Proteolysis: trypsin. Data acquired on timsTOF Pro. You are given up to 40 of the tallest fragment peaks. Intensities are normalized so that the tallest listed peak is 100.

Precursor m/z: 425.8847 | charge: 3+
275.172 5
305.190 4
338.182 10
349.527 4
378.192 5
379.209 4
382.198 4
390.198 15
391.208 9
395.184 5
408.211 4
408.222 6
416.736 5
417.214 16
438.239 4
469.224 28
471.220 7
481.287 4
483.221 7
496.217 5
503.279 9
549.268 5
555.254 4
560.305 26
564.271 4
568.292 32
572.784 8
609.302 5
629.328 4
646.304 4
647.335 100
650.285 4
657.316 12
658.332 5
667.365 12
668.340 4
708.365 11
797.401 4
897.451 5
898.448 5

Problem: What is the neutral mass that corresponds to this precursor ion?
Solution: From (m/z − 1.00728) × 3 we get 1274.632 Da.

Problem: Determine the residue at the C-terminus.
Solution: Arginine (R).

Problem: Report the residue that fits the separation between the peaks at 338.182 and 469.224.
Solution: The gap amounts to 131.042; the matching residue is methionine (M) at residue mass 131.040.

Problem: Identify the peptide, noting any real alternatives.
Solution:
#1 IQHTEVVMYR, 90%

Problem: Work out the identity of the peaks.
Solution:
338.182,y2
379.209,b3
390.198,y6-NH3 2+
469.224,y3
496.217,int. QHTE
568.292,y4
572.784,y9-H2O 2+
609.302,b5
667.365,y5
708.365,b6
897.451,y7
898.448,y7 isotope